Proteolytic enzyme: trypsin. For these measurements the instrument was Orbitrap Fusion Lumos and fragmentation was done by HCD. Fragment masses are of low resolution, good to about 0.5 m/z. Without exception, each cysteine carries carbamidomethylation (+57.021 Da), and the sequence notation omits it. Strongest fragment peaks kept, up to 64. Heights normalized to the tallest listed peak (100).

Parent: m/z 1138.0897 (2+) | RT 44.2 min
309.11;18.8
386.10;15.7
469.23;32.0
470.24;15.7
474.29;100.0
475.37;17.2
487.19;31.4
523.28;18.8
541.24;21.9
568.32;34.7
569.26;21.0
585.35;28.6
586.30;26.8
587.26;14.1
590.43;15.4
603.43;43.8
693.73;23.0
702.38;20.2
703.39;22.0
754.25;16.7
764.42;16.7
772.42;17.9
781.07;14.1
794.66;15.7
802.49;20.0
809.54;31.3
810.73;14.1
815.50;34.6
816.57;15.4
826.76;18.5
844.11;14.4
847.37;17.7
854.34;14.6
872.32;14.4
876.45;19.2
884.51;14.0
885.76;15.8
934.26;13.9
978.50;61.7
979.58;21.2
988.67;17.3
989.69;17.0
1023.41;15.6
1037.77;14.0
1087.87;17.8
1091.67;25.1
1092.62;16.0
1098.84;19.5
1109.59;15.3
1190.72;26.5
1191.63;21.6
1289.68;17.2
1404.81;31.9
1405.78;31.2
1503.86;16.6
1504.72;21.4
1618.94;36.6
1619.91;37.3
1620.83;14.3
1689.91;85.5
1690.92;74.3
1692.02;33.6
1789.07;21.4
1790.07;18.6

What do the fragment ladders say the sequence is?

Precursor neutral mass is 2274.165 Da (m/z 1138.0897, charge state 2+).

Beginning at water plus a proton (19.018), read the y ions from the C-terminus:
y? 474.29: +455.27 = a stretch of undetermined residues
y? 603.43: +129.14 = E
y? 702.38: +98.95 = V
y? 815.50: +113.12 = L/I
y? 978.50: +163.00 = Y
y? 1091.67: +113.17 = L/I
y? 1190.72: +99.05 = V
y? 1289.68: +98.96 = V
y? 1404.81: +115.13 = D
y? 1503.86: +99.05 = V
y? 1618.94: +115.08 = D
y? 1689.91: +70.97 = A
y? 1789.07: +99.16 = V
MH+ exceeds the last y ion by 486.10, corresponding to a stretch of undetermined residues

b ladder, starting at 1.007 for a proton, read from the N-terminus:
b? 386.10: +385.09 = a stretch of undetermined residues
b? 487.19: +101.09 = T
b? 772.42: +285.23 = a gap that could be E + R, or V + W

Reading, N- to C-terminus: <gap 385.09>TVADVDVVLYLVE<gap 455.27> (unresolved stretches are given as masses). L is written for L/I.

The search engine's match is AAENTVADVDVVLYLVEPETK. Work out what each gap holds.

385.09 Da is AAEN, whose residues add up to 385.160.
455.27 Da is PETK, whose residues add up to 455.238.
Total: 2274.163 Da calculated, 2274.165 Da from the precursor.

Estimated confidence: 99%
Marked peaks:
474.29  y4
603.43  y5 +E
702.38  y6 +V
815.50  y7 +L
978.50  y8 +Y
1091.67  y9 +L
1190.72  y10 +V
1289.68  y11 +V
1404.81  y12 +D
1503.86  y13 +V
1618.94  y14 +D
1689.91  y15 +A
1789.07  y16 +V
386.10  b4
487.19  b5 +T
772.42  b8 +VAD
585.35  y5-H2O
469.23  b5-H2O
568.32  b6-H2O
854.34  b9-NH3
475.37  y4 isotope
816.57  y7 isotope
979.58  y8 isotope
1092.62  y9 isotope
1191.63  y10 isotope
1405.78  y12 isotope
1619.91  y14 isotope
1690.92  y15 isotope
1790.07  y16 isotope